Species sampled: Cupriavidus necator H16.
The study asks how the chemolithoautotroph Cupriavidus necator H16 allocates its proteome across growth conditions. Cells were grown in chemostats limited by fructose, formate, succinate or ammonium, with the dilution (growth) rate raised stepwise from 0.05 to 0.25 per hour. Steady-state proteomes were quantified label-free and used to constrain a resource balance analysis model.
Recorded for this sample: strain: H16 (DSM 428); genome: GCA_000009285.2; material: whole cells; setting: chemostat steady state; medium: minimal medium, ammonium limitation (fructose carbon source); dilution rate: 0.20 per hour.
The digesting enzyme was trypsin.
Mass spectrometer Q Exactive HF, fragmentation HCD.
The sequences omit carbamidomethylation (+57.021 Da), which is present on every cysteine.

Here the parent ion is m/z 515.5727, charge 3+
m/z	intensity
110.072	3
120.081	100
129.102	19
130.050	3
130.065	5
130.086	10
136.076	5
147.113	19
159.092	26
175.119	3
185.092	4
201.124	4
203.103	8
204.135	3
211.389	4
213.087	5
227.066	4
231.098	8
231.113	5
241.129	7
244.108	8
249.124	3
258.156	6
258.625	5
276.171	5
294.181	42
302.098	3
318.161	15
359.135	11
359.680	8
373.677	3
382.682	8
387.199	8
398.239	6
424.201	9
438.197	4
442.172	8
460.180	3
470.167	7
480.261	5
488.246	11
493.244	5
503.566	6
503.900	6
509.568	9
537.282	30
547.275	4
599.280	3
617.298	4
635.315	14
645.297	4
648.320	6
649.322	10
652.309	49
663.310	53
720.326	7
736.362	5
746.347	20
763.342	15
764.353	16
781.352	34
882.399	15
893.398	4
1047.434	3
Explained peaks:
- y1, 147.113
- y2, 294.181
- y3, 480.261
- y4, 537.282
- y5, 652.309
- y6, 781.352
- y7, 882.399
- b2, 258.156
- b3, 387.199
- b4^2+, 258.625
- b5, 663.310
- b6, 764.353
- b6^2+, 382.682
- b7, 893.398
- y1-H2O, 129.102
- y1-NH3, 130.086
- y2-H2O, 276.171
- y6-H2O, 763.342
- b2-NH3, 241.129
- b5-H2O, 645.297
- b6-H2O, 746.347
- b6-H2O^2+, 373.677
- b7-H2O^2+, 438.197
- b9-H2O, 1047.434
- a5, 635.315
- a6, 736.362
- precursor-H2O^3+, 509.568
- internal-TE-CO, 203.103
- internal-TE-H2O, 213.087
- internal-TE, 231.098
- internal-FT-H2O, 231.113
- internal-GW, 244.108
- internal-FT, 249.124
- internal-EDG, 302.098
- internal-DGW, 359.135
- Imm-F, 120.081
- Imm-W, 159.092
Putative peptide: TREEFTEDGWFK, probability 0.99
Modified residues: none
Mass error: +1.3 ppm
Share of listed intensity explained: 79%
Cleavages seen: 10 of 11
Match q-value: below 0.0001
Stretches of unproven order: T1-R2